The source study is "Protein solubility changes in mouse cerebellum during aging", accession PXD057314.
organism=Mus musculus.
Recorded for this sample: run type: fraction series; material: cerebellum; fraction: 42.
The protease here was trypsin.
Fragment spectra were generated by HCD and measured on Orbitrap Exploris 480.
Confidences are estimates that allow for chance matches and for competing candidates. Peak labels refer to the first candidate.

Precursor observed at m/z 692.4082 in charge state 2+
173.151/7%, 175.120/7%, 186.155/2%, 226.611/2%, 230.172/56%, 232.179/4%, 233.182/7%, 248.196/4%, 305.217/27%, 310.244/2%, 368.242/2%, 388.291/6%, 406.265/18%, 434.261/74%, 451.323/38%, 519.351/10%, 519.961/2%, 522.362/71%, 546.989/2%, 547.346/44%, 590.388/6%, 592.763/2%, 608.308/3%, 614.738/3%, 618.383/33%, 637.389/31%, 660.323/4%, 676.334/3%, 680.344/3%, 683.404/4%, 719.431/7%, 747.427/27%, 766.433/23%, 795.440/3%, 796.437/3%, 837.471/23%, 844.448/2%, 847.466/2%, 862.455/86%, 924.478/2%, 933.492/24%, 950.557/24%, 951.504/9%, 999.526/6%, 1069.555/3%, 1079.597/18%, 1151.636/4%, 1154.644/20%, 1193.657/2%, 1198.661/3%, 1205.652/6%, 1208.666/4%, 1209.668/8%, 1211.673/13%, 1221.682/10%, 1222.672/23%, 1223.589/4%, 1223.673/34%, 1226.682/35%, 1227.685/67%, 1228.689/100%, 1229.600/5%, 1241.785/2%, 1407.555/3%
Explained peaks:
- y1 +K(tmtpro), 451.32
- y3 +GE, 637.39
- y4 +E, 766.43
- y5 +A, 837.47
- y6 +L, 950.56
- b1 +(tmtpro)-E, 434.26
- b2 +L, 547.35
- b3 +A, 618.38
- b4 +E, 747.43
- b6 +GE, 933.49
- a1, 406.27
- a2, 519.35
- a3, 590.39
- a4, 719.43
- p-H2O^2+, 683.40
- whole tag, 305.22
Candidates, best first:
- (tmtpro)-ELAEGEK(tmtpro) | 95%
Formula: C48[13C]14H104N10[15N]4O20; Precursor mass error: +8.4 ppm; Matched intensity: 38%; Bond coverage: 5 of 6; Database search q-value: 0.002; Taxon: Mus musculus; Observed mass: 1382.802 Da; Residues whose order the peaks leave open: G5-E6